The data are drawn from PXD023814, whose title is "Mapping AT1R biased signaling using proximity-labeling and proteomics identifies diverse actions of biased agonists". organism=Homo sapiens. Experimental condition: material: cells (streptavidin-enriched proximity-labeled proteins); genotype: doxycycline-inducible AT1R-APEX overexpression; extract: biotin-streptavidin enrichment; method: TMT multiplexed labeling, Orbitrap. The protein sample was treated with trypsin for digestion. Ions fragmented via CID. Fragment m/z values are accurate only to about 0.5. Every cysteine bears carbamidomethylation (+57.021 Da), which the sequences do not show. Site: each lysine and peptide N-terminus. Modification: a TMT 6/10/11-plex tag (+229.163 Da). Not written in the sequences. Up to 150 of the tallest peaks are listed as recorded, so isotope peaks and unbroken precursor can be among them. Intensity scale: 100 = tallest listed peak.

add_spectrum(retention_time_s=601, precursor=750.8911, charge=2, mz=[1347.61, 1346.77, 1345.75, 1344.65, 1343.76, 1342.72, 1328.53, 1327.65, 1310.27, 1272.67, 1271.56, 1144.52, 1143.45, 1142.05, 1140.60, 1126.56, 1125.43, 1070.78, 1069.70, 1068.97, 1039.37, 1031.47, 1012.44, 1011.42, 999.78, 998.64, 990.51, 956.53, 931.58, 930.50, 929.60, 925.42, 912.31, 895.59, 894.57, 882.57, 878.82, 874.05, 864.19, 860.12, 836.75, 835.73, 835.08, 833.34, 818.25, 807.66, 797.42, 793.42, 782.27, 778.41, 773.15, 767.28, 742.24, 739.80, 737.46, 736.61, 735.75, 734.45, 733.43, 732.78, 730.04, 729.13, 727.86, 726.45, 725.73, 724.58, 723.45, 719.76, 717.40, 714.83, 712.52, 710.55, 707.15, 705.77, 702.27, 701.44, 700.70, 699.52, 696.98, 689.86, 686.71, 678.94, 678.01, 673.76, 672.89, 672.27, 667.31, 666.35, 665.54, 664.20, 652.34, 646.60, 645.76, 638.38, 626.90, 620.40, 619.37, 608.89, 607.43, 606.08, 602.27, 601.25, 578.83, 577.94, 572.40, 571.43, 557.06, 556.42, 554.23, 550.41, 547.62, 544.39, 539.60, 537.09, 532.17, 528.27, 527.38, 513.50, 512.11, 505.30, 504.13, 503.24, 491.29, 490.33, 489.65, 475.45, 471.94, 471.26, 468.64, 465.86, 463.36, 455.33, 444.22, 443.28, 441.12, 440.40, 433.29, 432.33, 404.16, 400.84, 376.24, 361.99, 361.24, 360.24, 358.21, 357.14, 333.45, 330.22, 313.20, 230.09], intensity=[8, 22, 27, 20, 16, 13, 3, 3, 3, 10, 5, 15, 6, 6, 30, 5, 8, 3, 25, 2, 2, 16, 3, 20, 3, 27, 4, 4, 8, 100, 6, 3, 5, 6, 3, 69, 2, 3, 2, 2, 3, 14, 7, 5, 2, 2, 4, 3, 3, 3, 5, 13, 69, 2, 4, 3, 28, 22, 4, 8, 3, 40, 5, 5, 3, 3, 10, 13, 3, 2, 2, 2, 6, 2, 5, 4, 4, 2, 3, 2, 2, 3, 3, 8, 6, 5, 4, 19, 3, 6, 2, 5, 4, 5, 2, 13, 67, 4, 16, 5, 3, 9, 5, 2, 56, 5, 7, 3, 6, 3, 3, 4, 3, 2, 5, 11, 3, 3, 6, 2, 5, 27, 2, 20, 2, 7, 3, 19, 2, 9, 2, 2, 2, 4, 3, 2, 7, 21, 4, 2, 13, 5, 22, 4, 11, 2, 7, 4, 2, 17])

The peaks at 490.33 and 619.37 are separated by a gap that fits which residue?
It works out to 129.04, which fits glutamate (E) (residue mass 129.04).

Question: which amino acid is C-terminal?
That is lysine (K).

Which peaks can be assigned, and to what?
376.24 y1 +K, 490.33 y3 +GG, 619.37 y4 +E, 734.45 y5 +D, 998.64 y7 +YT, 1069.70 y8 +A, 1140.60 y9 +A, 361.24 b1 +M, 432.33 b2 +A, 503.24 b3 +A, 666.35 b4 +Y, 767.28 b5 +T, 882.57 b6 +D, 1011.42 b7 +E, 1125.43 b9 +GG, 358.21 y1-H2O, 717.40 y5-NH3, 638.38 a4, 742.24 precursor-H2O²⁺, 491.29 y3 isotope, 504.13 b3 isotope, 620.40 y4 isotope, 667.31 b4 isotope, 999.78 y7 isotope, 1012.44 b7 isotope, 1070.78 y8 isotope, 1126.56 b9 isotope

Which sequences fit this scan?
MAAYTDEGGK, probability 0.99

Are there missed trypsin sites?
None present.

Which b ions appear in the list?
b1, b2, b3, b4, b5, b6, b7 and b9.

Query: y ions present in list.
y1, y3, y4, y5, y7, y8 and y9.